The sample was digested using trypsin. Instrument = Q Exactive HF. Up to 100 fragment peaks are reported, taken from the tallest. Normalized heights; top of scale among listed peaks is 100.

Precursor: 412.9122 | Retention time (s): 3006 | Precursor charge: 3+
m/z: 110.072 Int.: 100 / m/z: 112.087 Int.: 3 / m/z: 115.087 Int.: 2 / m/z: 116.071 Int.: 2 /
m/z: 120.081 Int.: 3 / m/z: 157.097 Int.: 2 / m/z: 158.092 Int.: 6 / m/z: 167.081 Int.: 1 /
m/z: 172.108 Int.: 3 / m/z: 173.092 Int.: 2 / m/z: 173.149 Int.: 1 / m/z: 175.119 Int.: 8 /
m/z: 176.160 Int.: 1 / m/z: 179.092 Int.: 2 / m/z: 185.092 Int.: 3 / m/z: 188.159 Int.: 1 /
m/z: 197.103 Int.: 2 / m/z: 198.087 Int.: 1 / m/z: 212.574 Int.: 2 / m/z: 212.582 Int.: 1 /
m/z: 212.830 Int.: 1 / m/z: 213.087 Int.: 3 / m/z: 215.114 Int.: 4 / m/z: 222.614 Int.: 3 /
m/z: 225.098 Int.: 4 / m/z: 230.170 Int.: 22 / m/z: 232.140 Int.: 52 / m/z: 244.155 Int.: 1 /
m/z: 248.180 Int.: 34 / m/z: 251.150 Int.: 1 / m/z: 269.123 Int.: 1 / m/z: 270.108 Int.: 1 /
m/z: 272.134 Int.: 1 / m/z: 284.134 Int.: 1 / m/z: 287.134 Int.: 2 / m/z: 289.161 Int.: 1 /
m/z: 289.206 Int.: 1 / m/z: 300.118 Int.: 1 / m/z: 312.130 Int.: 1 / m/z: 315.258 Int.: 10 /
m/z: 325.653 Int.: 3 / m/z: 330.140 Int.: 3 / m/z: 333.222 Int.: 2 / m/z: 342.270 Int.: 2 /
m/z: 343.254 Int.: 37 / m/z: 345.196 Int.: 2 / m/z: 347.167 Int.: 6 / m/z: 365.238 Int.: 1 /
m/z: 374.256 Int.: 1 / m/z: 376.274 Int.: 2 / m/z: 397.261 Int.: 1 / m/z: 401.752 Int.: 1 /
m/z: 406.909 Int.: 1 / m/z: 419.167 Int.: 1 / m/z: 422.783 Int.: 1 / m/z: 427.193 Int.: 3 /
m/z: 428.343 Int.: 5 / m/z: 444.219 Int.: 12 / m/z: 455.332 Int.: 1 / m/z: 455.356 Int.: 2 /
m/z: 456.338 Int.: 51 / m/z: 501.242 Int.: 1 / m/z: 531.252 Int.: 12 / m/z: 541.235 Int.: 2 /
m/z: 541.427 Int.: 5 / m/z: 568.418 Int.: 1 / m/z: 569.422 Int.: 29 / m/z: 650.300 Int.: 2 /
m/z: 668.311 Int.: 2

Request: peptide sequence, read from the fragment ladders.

Converting the precursor at m/z 412.9122 (3+) to neutral mass gives 1235.715 Da.

y series, C-terminal residue first, counted from water plus a proton (19.018):
y1 175.119: +156.101 = R
y2 232.140: +57.021 = G
y3 347.167: +115.027 = D
y4 444.219: +97.052 = P
y5 531.252: +87.033 = S
y6 668.311: +137.059 = H
From the last y ion to the whole peptide (MH+): 568.41 = a gap that this step does not resolve

b series, reading in from the N-terminus, initial value a proton (1.007):
b1 343.254: +342.247 = L/I with the terminal +229.16
b2 456.338: +113.084 = L/I
b3 569.422: +113.084 = L/I

The matched sequence, [TMT6plex]-LLLHSPDGR, has a theoretical mass of 1235.719 Da. The mass differences alone cannot distinguish L from I.

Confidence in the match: very high, 99%
Peak assignments: imm H at 110.07, imm R-NH3 at 112.09, int. SP-CO at 157.10, y1-NH3 at 158.09, int. SP-H2O at 167.08, y1 at 175.12, int. SP at 185.09, int. HS-CO at 197.10, int. PD at 213.09, y2-NH3 at 215.11, y4^2+ at 222.61, int. HS at 225.10, whole tag at 230.17, y2 at 232.14, int. LH at 251.15, int. PDG at 270.11, int. SPD at 300.12, a1 at 315.26, y6-H2O^2+ at 325.65, y3-NH3 at 330.14, b1 at 343.25, y3 at 347.17, b5^2+ at 397.26, precursor-H2O^3+ at 406.91, y4-NH3 at 427.19, a2 at 428.34, y4 at 444.22, b2 at 456.34, y5 at 531.25, a3 at 541.43, b3 at 569.42, y6-H2O at 650.30, y6 at 668.31